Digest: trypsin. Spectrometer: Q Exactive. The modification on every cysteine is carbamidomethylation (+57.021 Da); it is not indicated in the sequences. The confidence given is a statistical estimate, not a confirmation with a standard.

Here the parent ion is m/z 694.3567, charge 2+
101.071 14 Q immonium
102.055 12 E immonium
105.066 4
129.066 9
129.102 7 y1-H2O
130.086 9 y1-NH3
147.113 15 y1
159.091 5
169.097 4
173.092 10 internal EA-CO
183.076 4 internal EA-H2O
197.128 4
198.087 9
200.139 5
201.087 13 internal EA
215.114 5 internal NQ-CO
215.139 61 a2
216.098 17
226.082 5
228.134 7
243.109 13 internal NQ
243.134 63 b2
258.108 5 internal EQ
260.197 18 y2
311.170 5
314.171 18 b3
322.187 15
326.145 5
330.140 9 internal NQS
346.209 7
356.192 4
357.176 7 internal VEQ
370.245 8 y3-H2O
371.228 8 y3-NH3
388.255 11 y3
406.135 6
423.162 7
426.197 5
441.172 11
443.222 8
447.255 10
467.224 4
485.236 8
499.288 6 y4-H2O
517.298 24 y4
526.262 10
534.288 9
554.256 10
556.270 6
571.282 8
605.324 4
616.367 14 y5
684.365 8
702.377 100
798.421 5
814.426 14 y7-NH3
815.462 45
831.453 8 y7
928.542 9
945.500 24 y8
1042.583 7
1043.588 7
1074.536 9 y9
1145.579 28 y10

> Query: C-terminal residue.
Lysine (K)

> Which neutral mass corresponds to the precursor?
Multiplying (m/z − 1.00728) by 2 gives a neutral mass of 1386.699 Da.

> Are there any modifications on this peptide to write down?
No, there is none to report.

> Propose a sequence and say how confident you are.
LEAENQSVEQLK 0.99
Another precursor seems to contribute: GASQNIIPASTGAAK, charge 2, m/z 693.37; its peaks: 129.07: b2, 216.10: b3, 346.21: y4, 447.26: y5, 534.29: y6, 571.28: b6, 605.32: y7, 684.37: b7, 702.38: y8, 815.46: y9, 928.54: y10, 1042.58: y11